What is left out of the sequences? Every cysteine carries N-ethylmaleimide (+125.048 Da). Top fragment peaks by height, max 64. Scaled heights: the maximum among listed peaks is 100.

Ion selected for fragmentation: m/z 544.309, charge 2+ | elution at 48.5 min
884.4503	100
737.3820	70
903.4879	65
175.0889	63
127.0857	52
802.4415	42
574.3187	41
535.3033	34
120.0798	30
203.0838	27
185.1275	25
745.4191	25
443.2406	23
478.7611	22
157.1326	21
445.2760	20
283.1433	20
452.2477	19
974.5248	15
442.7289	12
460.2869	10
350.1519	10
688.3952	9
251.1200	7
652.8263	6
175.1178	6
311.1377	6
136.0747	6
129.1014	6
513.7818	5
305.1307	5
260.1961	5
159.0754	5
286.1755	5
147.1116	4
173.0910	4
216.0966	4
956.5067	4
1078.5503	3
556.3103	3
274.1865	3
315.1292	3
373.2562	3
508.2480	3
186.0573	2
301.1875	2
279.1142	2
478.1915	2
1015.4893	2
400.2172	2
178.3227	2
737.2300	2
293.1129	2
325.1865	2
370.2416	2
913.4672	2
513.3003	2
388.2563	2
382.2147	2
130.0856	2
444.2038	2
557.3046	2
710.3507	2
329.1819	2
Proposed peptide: LATGGLDSVVR (99%)
Modifications: none
Monoisotopic mass: 1086.6033 Da
Share of listed intensity explained: 39%
Residues the ladder does not order: none
Marked peaks: 157.1326 = a2, 175.1178 = y1, 185.1275 = b2, 216.0966 = int. TGG, 274.1865 = y2, 286.1755 = b3, 325.1865 = b4-H2O, 329.1819 = int. TGGL, 373.2562 = y3, 400.2172 = b5, 443.2406 = y9-H2O++, 452.2477 = y9++, 460.2869 = y4, 478.7611 = y10-H2O++, 513.3003 = b6, 535.3033 = parent-H2O++, 557.3046 = y5-H2O, 688.3952 = y6, 745.4191 = y7, 802.4415 = y8, 903.4879 = y9, 956.5067 = y10-H2O, 974.5248 = y10
Further peaks fit a co-eluting peptide: AMFYEGQLK (2+, m/z 543.77): 147.1116 = y1, 203.0838 = b2, 260.1961 = y2, 350.1519 = b3, 388.2563 = y3, 445.2760 = y4, 574.3187 = y5, 737.3820 = y6, 884.4503 = y7, 1015.4893 = y8

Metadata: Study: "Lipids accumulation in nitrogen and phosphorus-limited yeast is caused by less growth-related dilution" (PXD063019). Species listed for the study: Yarrowia lipolytica and Rhodotorula toruloides. Sample details: strain: IFO0880; material: cells; method: label-free data-dependent acquisition, Orbitrap Fusion Lumos. Protease for the digest: trypsin. The spectra were recorded with HCD fragmentation.